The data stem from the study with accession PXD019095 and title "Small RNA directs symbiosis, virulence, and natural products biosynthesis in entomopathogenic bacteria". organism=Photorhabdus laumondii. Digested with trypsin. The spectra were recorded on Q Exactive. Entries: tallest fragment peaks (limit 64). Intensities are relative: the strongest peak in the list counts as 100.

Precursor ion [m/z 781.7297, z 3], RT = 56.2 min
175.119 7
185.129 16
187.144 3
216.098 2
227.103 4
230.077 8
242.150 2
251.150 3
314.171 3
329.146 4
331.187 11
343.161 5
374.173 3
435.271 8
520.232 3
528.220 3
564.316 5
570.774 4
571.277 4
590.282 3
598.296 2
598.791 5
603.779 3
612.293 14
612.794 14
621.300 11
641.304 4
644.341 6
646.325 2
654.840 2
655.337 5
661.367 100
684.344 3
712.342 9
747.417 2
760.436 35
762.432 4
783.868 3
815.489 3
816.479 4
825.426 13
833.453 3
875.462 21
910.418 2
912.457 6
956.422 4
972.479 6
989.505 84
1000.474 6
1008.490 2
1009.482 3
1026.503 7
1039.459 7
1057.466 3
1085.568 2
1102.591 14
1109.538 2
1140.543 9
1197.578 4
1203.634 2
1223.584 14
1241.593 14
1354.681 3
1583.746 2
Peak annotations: 175.119 y1, 185.129 b2, 216.098 NT internal, 227.103 PE internal, 230.077 ND internal, 251.150 HI internal, 314.171 b3, 329.146 NDV internal, 331.187 y5++, 343.161 IND internal, 374.173 PEF internal, 435.271 y3, 528.220 ENFH internal, 564.316 y4, 570.774 b10++, 571.277 b10++ iso1, 612.293 b11-H2O++, 612.794 b11-H2O++ iso1, 621.300 b11++, 644.341 y5-NH3, 661.367 y5, 684.344 a6, 712.342 b6, 760.436 y6, 783.868 b14-NH3++, 825.426 b7, 875.462 y7, 912.457 b8, 972.479 y8-NH3, 989.505 y8, 1008.490 b9-H2O, 1009.482 b9-NH3, 1026.503 b9, 1085.568 y9-NH3, 1102.591 y9, 1140.543 b10, 1203.634 y10, 1223.584 b11-H2O, 1241.593 b11, 1354.681 b12, 1583.746 b14
Possible identities:
1) AIENFHISNNTINDVPEFIR | confident, 99%
PTMs: none | Formula: C104H159N29O33 | Monoisotopic mass: 2342.1655 Da | Share of listed intensity explained: 86% | Bond coverage: 15 of 19 | Protein: Aspartate ammonia-lyase (aspA, A0A6L9JN08) | Protein positions: 30-49 | Organism: Photorhabdus laumondii | Measured neutral mass: 2342.167 Da